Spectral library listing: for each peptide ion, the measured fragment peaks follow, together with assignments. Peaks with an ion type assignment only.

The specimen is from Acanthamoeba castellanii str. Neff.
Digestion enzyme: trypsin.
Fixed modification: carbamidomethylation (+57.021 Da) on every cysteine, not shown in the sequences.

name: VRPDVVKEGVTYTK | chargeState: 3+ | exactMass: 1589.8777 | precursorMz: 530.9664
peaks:
102.055, 7 (imm(E)); 120.081, 14 (b2-NH3^2); 129.102, 100 (y1-H2O); 130.086, 16 (y1-NH3)
136.076, 22 (imm(Y)); 147.113, 25 (y1); 239.150, 9 (b2-NH3); 240.134, 7 (int(KE-H2O))
248.160, 17 (y2); 256.176, 8 (b2); 258.145, 6 (int(KE)); 411.222, 8 (y3)
468.256, 43 (b4); 512.272, 16 (y4); 567.327, 72 (b5); 638.398, 8 (a6)
666.394, 77 (b6); 668.361, 40 (y6); 779.391, 10 (y7-H2O); 794.493, 9 (b7)
797.404, 45 (y7); 905.516, 11 (b8-H2O); 923.527, 19 (b8); 925.498, 35 (y8)
Confidence: 99%

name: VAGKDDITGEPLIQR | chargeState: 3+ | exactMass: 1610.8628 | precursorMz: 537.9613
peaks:
101.072, 2 (imm(Q)); 102.055, 10 (imm(E)); 143.118, 9 (a2); 159.077, 4 (int(TG))
171.113, 7 (b2); 175.119, 10 (y1); 183.149, 6 (int(PL-CO)); 186.124, 3 (int(GK))
187.072, 3 (int(GE)); 211.144, 4 (int(PL)); 215.140, 2 (int(IT)); 286.150, 2 (y2-NH3)
288.120, 2 (int(TGE)); 303.178, 6 (y2); 416.261, 16 (y3); 529.345, 13 (y4)
586.281, 4 (b6); 626.399, 100 (y5); 699.367, 8 (b7); 721.381, 2 (y13^2)
755.434, 3 (y6); 800.409, 2 (b8); 812.463, 17 (y7); 857.434, 6 (b9)
913.508, 8 (y8); 986.471, 3 (b10)
Confidence: 99%

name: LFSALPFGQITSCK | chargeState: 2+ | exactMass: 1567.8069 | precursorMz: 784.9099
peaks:
120.081, 10 (imm(F)); 129.103, 5 (y1-H2O); 147.113, 2 (y1); 183.150, 2 (int(LP-CO))
211.145, 2 (int(LP)); 233.165, 8 (a2); 254.150, 2 (int(SAL-H2O)); 261.159, 7 (b2)
272.159, 4 (int(SAL)); 288.135, 4 (int(FSA-H2O)); 306.145, 4 (int(FSA)); 330.181, 5 (b3-H2O)
348.192, 4 (b3); 391.233, 4 (a4); 394.177, 2 (y3); 401.219, 11 (b4-H2O)
419.229, 7 (b4); 430.208, 2 (int(PFGQ)); 495.223, 6 (y4); 504.319, 4 (a5)
514.303, 1 (b5-H2O); 532.310, 1 (b5); 543.290, 3 (int(PFGQI)); 608.306, 3 (y5)
793.379, 7 (y7); 940.450, 6 (y8); 1019.487, 4 (y9-H2O); 1037.509, 100 (y9)
1057.560, 2 (b10-NH3); 1150.593, 8 (y10); 1308.672, 7 (y12)
Confidence: 99%

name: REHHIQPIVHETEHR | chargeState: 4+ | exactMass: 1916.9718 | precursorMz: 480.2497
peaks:
102.056, 5 (imm(E)); 110.072, 100 (imm(H)); 175.119, 21 (y1); 280.639, 7 (b4^2)
312.179, 17 (y2); 337.179, 5 (b5^2); 404.691, 6 (y6^2); 423.212, 19 (b3)
542.274, 11 (y4); 555.805, 6 (b9^2); 560.268, 20 (b4); 614.808, 6 (y10-NH3^2)
671.315, 12 (y5); 801.410, 29 (b6); 808.375, 18 (y6)
Confidence: 99%

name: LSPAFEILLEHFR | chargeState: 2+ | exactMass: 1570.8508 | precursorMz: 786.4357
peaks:
120.081, 5 (imm(F)); 141.103, 10 (int(PA-CO)); 169.098, 27 (int(PA)); 173.130, 6 (a2)
175.120, 6 (y1); 185.092, 2 (int(SP)); 201.124, 6 (b2); 219.113, 2 (int(AF))
256.130, 5 (int(SPA)); 277.119, 5 (int(FE)); 280.167, 5 (b3-H2O); 316.167, 13 (int(PAF))
322.188, 7 (y2); 341.219, 1 (a4); 369.216, 3 (b4); 390.203, 2 (int(FEI))
403.199, 3 (int(SPAF)); 445.210, 24 (int(PAFE)); 459.247, 18 (y3); 516.284, 1 (b5)
558.295, 15 (int(PAFEI)); 588.290, 23 (y4); 617.331, 1 (a6); 627.313, 1 (b6-H2O)
645.322, 5 (b6); 671.376, 7 (int(PAFEIL)); 701.375, 41 (y5); 720.884, 1 (y12-H2O^2)
758.407, 1 (b7); 797.436, 1 (y6-NH3); 814.458, 64 (y6); 927.544, 51 (y7)
1038.569, 3 (y8-H2O); 1039.558, 3 (y8-NH3); 1056.587, 48 (y8); 1203.654, 69 (y9)
1274.694, 24 (y10); 1371.742, 100 (y11); 1458.772, 10 (y12)
Confidence: 99%